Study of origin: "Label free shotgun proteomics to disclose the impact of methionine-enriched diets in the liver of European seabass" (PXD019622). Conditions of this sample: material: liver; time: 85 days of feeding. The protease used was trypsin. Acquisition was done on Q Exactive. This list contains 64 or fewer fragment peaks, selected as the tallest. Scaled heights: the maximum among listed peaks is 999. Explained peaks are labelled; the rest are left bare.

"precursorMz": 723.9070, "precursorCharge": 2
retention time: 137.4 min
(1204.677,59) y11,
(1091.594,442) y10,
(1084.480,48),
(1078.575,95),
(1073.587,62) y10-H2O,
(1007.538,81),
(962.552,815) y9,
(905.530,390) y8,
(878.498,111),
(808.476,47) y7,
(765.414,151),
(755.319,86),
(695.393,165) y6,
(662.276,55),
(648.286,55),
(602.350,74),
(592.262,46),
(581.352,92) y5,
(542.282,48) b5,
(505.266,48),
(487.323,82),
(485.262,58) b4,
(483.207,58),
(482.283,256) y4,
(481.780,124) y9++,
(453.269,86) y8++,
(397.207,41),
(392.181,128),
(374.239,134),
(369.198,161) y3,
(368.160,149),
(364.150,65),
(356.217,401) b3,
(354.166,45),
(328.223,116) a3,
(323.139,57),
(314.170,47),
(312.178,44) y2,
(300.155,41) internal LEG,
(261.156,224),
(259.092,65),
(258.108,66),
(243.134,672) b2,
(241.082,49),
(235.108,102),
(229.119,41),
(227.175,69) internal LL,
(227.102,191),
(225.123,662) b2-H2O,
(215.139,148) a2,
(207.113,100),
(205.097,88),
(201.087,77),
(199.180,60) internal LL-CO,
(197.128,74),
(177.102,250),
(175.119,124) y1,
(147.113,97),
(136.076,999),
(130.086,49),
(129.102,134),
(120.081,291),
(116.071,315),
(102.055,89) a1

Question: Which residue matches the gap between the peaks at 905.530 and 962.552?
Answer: The gap is 57.022, which matches glycine (G), residue mass 57.021.

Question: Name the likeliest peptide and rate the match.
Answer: [Acetyl]-SLLEGPLNVLGHR - 99%
Probably mixed in: QAFDEAIAELDTLNEDSYK [z=3] - y1 147.113, y3 397.207, b6 662.276, y6 755.319, y9 1084.480